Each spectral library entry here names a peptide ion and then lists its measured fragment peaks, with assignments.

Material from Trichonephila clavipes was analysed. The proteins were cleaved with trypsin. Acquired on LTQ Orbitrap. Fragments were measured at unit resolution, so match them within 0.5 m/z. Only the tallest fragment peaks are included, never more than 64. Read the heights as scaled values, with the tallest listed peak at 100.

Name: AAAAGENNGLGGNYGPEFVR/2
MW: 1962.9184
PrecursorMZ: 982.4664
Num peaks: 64
421.38 12 y3
471.30 4 b6
568.32 2 b7-NH3
647.39 32 y5
682.28 7 b8-NH3
686.53 2
699.20 8 b8
704.46 87 y6
739.18 8 b9-NH3
740.38 2
756.32 3 b9
773.50 3
834.31 8
840.68 11 y16²⁺
851.46 8 b10-H2O
852.46 21 b10-NH3
858.99 3
867.51 32 y7
868.71 25
876.17 26 y17²⁺
891.27 4
894.26 4
908.42 4 b11-H2O
909.49 10 b11-NH3
911.75 23 y18²⁺
914.99 3
926.33 5 b11
952.17 3
956.67 5
965.11 84
973.50 5 parent-H2O²⁺
1038.50 24 y9
1062.29 7
1079.44 11 b13-H2O
1095.58 100 y10
1168.49 6
1208.69 10 y11
1225.03 3
1226.02 10
1242.33 10
1243.39 33 b14-NH3
1260.45 34 b14
1265.64 28 y12
1283.41 4
1299.59 11 b15-H2O
1317.31 14
1379.52 15 y13
1476.61 4 y14-NH3
1493.68 22 y14
1505.01 3
1526.62 4 b17-NH3
1543.54 13 b17
1622.74 3 y15
1662.66 4
1673.69 7 b18-NH3
1679.67 10 y16
1690.48 7
1691.23 4
1755.46 4
1771.78 13 b19-H2O
1773.46 8
1789.54 29
1803.91 7 y18-H2O
1806.75 3
Reliability: 99%